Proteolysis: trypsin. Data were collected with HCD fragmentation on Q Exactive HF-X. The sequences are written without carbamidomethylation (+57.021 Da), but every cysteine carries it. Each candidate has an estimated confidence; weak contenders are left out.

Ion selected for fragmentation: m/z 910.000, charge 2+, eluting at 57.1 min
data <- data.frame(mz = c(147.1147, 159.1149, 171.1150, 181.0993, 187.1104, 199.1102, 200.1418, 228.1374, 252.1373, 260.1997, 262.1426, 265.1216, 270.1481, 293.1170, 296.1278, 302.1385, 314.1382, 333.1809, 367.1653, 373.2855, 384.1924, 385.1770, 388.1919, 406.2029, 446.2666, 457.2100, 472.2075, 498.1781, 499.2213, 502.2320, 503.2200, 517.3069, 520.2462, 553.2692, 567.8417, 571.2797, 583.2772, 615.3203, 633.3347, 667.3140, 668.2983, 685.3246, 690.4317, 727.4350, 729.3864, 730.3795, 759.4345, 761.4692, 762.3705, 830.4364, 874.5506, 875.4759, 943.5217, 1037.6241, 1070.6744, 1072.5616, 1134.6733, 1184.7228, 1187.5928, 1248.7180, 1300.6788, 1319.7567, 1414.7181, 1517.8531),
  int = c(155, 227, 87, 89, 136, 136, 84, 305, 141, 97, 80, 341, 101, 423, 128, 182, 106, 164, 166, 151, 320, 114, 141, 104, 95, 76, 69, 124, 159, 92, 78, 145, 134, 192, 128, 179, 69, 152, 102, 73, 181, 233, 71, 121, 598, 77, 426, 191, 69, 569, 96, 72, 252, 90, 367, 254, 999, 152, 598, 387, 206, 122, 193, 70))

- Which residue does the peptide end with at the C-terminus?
  Lysine (K).

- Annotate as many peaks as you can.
  147.1147	y1
260.1997	y2
373.2855	y3
690.4317	y6
761.4692	y7
874.5506	y8
1037.6241	y9
1134.6733	y10
567.8417	y10^2
1248.7180	y11
1319.7567	y12
1517.8531	y14
759.4345	y14^2
187.1104	b2
302.1385	b3
571.2797	b6
685.3246	b7
1070.6744	y10-64
1184.7228	y11-64
727.4350	y14-64^2
553.2692	b6-18
667.3140	b7-18
668.2983	b7-17
159.1149	a2
252.1373	PTA-18 internal
270.1481	PTA internal
296.1278	DPT-18 internal
314.1382	DPT internal
384.1924	PTAN internal
385.1770	DPTA internal

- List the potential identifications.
  SVDPTANPYLAM[+15.9949]AVLLK
Confidence in the match: 99%
Probable second peptide in the scan: EYLNLDEITPDALADK (2+, m/z 910.46): y2 262.1426, b2 293.1170, y3 333.1809, b3 406.2029, y4 446.2666, y5 517.3069, b4 520.2462, b5 633.3347, y7 729.3864, y8 830.4364, y9 943.5217, y10 1072.5616, y11 1187.5928, y12 1300.6788, y13 1414.7181